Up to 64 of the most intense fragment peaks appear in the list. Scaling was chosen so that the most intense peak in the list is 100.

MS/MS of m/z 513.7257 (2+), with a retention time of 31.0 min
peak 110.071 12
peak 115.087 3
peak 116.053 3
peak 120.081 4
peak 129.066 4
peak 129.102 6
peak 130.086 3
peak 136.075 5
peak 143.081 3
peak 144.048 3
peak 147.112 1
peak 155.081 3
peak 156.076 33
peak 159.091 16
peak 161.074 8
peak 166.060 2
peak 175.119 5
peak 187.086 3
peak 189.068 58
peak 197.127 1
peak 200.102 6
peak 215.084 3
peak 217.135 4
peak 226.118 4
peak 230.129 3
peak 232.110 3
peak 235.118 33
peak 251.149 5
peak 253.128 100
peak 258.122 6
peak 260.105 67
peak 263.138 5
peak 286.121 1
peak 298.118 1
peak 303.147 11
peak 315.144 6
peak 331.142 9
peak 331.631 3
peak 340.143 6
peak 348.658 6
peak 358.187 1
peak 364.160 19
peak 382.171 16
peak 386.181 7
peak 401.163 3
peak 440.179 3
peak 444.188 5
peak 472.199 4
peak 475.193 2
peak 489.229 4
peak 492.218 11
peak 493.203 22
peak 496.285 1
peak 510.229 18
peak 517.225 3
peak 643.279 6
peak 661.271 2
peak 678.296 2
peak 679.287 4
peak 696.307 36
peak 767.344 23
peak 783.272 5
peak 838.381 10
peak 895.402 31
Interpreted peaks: {"imm H": 110.071, "int(AA-CO)": 115.087, "int(GA)": 129.066, "int(AA)": 143.081, "y1": 156.076, "imm W": 159.091, "a2": 161.074, "b2": 189.068, "int(GAA)": 200.102, "int(AW-CO)": 230.129, "a3": 232.110, "y2-H2O": 235.118, "y2": 253.128, "int(AW)": 258.122, "b3": 260.105, "a4": 303.147, "int(WQ)": 315.144, "b4": 331.142, "y5-NH3²⁺": 340.143, "y5²⁺": 348.658, "y3-H2O": 364.160, "y3": 382.171, "int(AWQ)": 386.181, "int(WQE)": 444.188, "a5": 489.229, "y4-H2O": 492.218, "y4-NH3": 493.203, "y4": 510.229, "b5": 517.225, "y5-H2O": 678.296, "y5-NH3": 679.287, "y5": 696.307, "y6": 767.344, "y7": 838.381, "y8": 895.402}
Interpretation: MGAAWQEPH
Confidence: 0.99
PTMs: none; Molecular formula: C45H63N13O13S; Calculated monoisotopic mass: 1025.4389 Da; Precursor mass error: -2.0 ppm; Matched intensity: 87%; From protein: Zinc finger protein 324B (ZNF324B, Q6AW86); Residues: 224-232; Taxon: Homo sapiens; Observed mass: 1025.437 Da

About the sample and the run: The sample is from Homo sapiens. Ion dissociation was performed by HCD.